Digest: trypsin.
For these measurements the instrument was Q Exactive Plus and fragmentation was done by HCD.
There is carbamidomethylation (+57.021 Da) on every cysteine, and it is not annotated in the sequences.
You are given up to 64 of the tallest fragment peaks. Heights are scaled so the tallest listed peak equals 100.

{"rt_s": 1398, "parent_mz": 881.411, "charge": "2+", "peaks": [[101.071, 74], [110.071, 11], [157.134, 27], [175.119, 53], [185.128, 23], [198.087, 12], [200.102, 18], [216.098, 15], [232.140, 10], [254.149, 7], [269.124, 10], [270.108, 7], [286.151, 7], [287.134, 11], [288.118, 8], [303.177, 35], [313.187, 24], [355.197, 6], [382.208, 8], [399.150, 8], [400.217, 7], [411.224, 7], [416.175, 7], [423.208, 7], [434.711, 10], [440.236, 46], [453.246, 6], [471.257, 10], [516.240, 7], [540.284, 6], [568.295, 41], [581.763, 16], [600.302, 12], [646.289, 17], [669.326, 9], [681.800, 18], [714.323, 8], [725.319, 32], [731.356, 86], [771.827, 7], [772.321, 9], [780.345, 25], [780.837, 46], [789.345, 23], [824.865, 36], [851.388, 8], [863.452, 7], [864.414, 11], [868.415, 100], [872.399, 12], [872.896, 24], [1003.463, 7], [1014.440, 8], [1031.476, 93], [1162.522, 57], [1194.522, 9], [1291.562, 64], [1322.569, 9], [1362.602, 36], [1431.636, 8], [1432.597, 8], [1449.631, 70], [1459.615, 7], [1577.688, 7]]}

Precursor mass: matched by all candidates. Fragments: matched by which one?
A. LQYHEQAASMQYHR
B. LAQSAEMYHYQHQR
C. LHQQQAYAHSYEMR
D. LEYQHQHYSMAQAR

Answer: B
How many b and y ions match? 2 for A, 25 for B, 2 for C and 2 for D.

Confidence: near certain, 99%
Matched peaks: immonium Q = 101.07, immonium H = 110.07, a2 = 157.13, y1 = 175.12, b2 = 185.13, int. QS-H2O = 198.09, int. AQ = 200.10, int. QS = 216.10, int. AQS-H2O = 269.12, int. SAE-H2O = 270.11, y2-NH3 = 286.15, int. AQS = 287.13, int. SAE = 288.12, y2 = 303.18, b3 = 313.19, b4-H2O = 382.21, b4 = 400.22, int. QSAE = 416.18, y3-NH3 = 423.21, y3 = 440.24, b5-H2O = 453.25, b5 = 471.26, b9++ = 516.24, y4 = 568.30, y8++ = 581.76, b6 = 600.30, y9++ = 646.29, y10++ = 681.80, y11++ = 725.32, y5 = 731.36, y12-H2O++ = 780.35, y12-NH3++ = 780.84, y12++ = 789.35, y13++ = 824.87, y6-NH3 = 851.39, y6 = 868.42, parent-H2O++ = 872.40, parent-NH3++ = 872.90, b9-NH3 = 1014.44, y8 = 1162.52, b10 = 1194.52, y9 = 1291.56, b11 = 1322.57, y10 = 1362.60, y11-H2O = 1431.64, y11-NH3 = 1432.60, y11 = 1449.63, y12 = 1577.69